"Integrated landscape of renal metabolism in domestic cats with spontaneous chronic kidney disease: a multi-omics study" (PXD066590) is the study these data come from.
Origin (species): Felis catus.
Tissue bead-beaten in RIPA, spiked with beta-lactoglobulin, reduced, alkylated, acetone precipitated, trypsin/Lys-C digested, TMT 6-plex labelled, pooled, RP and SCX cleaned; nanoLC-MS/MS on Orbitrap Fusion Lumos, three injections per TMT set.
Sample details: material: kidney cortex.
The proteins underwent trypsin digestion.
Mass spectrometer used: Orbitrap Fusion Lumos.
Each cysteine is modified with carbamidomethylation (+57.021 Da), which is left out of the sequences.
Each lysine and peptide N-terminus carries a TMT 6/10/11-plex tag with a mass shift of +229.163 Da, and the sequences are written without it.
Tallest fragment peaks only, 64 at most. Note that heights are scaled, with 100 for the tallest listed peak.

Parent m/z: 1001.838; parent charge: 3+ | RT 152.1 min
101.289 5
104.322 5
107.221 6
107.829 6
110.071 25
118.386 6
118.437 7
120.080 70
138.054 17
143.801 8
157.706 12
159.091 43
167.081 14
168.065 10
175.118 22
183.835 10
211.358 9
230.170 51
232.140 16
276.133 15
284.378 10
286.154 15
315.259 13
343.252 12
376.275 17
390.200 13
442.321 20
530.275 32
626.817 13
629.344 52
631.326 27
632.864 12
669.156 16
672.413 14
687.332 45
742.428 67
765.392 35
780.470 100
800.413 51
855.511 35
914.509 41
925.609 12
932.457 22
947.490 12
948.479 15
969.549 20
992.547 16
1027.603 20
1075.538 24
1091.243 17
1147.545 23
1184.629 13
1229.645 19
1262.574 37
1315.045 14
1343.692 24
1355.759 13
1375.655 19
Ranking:
* LVTEQNLSDNWVIDSGAVSDWNVGR [99%]
Modifications: only the fixed ones
Calculated monoisotopic mass: 3002.4937 Da
Share of listed intensity explained: 32%
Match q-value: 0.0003
Order taken from the database: T3-E4, Q5-N6, S8-D9, W11-V12, S15-A17, V18-D20, W21-V23
Peaks accounted for: 159.09 (immonium W), 175.12 (y(1)), 230.17 (tag ion), 232.14 (y(2)), 315.26 (a(1)), 343.25 (b(1)), 442.32 (b(2)), 631.33 (y(5)), 672.41 (b(4)), 914.51 (b(6)), 932.46 (y(8)), 1027.60 (b(7)), 1147.55 (y(11)), 1229.65 (b(9)), 1262.57 (y(12)), 1343.69 (b(10)), 1375.66 (y(13))